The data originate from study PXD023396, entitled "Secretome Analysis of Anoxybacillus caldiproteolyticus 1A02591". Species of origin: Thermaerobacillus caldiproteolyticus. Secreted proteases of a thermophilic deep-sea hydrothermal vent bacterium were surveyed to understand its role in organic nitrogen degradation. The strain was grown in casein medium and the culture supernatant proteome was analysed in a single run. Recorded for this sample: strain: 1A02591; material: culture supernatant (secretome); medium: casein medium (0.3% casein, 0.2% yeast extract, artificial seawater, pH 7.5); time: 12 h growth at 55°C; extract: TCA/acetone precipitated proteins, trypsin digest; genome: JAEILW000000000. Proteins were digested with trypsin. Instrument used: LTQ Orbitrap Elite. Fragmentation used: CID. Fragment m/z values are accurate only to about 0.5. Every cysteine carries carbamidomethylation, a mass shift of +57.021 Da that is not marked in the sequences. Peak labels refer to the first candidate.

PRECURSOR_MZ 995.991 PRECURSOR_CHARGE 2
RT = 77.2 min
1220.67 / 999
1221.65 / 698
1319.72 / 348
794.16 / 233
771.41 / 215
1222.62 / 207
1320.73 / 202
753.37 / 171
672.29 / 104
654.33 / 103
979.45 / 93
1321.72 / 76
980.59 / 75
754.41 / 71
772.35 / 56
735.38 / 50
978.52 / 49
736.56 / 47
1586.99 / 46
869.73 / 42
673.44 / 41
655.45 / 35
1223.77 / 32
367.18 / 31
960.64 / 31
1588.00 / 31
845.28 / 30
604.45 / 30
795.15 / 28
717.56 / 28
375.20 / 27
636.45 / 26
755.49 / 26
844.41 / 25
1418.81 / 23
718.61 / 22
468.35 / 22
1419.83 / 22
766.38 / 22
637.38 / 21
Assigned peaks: y5 at 604.45 | b7-H2O at 654.33 | b7-H2O M+1 at 655.45 | b7 at 672.29 | b7 M+1 at 673.44 | y6 at 717.56 | b8-H2O at 753.37 | b8-H2O M+1 at 754.41 | b8 at 771.41 | b8 M+1 at 772.35 | y14²⁺ at 794.16 | y15²⁺ at 844.41 | y8 at 960.64 | y10 at 1220.67 | y10 M+1 at 1221.65 | y11 at 1319.72 | y11 M+1 at 1320.73 | y12 at 1418.81 | y12 M+1 at 1419.83 | y14 at 1586.99 | y14 M+1 at 1588.00
ID: SSETPAVVPYNELTEAQR, 90%
Formula: C85H135N23O32; Calculated monoisotopic mass: 1989.9643 Da; Explained intensity: 79%; Backbone bonds with an ion: 8 of 17; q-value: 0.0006; Organism: Thermaerobacillus caldiproteolyticus; Order not shown by the fragments: S1-E3, P5-A6, P9-Y10, N11-E12, T14-R18